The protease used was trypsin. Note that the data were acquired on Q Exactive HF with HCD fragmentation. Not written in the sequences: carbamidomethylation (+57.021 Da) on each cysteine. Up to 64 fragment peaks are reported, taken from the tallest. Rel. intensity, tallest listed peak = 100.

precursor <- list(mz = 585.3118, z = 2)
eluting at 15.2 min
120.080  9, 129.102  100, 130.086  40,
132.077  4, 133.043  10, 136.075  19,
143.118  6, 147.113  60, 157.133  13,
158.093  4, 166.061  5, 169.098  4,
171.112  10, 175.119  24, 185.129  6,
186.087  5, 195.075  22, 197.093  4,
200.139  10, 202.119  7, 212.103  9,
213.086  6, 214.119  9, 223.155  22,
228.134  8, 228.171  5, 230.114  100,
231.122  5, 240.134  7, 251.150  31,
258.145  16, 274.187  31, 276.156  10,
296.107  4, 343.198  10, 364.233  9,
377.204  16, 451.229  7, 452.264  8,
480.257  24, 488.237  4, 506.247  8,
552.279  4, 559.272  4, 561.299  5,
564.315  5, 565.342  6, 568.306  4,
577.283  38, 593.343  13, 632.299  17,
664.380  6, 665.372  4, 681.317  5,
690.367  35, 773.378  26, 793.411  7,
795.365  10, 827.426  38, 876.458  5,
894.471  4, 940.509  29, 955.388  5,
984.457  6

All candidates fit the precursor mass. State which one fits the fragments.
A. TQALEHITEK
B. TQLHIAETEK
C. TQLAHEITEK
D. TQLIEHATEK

Option B. Matched b and y ions: 7 for A, 14 for B, 9 for C and 9 for D.

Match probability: 99%
Peak assignments:
m/z 129.10: y1-H2O
m/z 130.09: y1-NH3
m/z 147.11: y1
m/z 157.13: IA-CO internal
m/z 185.13: IA internal
m/z 202.12: a2
m/z 212.10: b2-H2O
m/z 213.09: b2-NH3
m/z 223.16: LH-CO internal
m/z 230.11: b2
m/z 251.15: LH internal
m/z 258.15: y2-H2O
m/z 276.16: y2
m/z 343.20: b3
m/z 364.23: LHI internal
m/z 377.20: y3
m/z 451.23: HIAE internal
m/z 452.26: a4
m/z 480.26: b4
m/z 488.24: y4-H2O
m/z 506.25: y4
m/z 559.27: y5-H2O
m/z 565.34: a5
m/z 577.28: y5
m/z 593.34: b5
m/z 664.38: b6
m/z 690.37: y6
m/z 827.43: y7
m/z 876.46: b8-H2O
m/z 894.47: b8
m/z 940.51: y8